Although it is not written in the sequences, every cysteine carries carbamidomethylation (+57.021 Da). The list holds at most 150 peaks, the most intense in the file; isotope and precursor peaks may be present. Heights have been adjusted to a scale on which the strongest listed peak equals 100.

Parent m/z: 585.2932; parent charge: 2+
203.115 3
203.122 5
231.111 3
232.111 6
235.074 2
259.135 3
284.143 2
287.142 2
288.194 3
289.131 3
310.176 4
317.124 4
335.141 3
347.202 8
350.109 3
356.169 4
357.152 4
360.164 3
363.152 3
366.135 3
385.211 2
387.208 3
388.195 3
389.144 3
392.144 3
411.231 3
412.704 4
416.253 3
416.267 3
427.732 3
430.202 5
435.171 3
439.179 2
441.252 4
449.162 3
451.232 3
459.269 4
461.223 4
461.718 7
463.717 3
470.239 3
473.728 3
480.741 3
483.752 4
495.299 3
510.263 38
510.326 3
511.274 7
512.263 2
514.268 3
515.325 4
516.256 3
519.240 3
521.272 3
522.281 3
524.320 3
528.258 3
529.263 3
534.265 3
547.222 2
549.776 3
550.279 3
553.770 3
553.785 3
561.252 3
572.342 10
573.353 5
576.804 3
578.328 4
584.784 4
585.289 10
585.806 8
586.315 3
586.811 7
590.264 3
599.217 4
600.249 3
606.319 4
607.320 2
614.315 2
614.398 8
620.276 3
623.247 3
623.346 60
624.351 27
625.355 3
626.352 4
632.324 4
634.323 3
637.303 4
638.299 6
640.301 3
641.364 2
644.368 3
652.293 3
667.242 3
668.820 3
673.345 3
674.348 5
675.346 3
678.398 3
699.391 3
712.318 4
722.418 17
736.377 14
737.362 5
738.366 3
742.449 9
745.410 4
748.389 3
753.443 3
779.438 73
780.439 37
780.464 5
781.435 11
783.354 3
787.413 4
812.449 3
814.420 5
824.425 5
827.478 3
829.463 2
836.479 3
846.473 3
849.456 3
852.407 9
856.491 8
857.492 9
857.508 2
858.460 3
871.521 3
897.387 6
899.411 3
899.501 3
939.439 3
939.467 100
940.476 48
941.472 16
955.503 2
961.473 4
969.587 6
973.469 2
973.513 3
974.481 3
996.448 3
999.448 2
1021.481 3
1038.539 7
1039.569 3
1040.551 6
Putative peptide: MVCGVLYATR (confidence 0.99)
Elemental formula: C50H84N14O14S2
Share of listed intensity explained: 50%
From protein: Olfactomedin-4 (OLFM4, Q6UX06)
Protein's organism: Homo sapiens
Specificity: one end was not made by the enzyme
Order not fixed by the main ion series: A8-R10
Interpreted peaks: {"203.122": "a2", "231.111": "b2", "259.135": "y2-17", "317.124": "int(VCG)", "347.202": "y3", "363.152": "a3", "461.223": "y8-18^2", "461.718": "y8-17^2", "470.239": "y8^2", "510.263": "y4", "585.289": "parent^2", "606.319": "y5-17", "607.320": "y5-17 M+1", "623.346": "y5", "624.351": "y5 M+1", "625.355": "y5 M+2", "722.418": "y6", "779.438": "y7", "780.439": "y7 M+1", "939.467": "y8", "940.476": "y8 M+1", "941.472": "y8 M+2", "1038.539": "y9"}

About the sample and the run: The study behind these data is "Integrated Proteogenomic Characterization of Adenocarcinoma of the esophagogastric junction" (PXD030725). Species: Homo sapiens. The sample: material: esophagogastric junction tissue. Protease: trypsin. The instrument used was autoflex.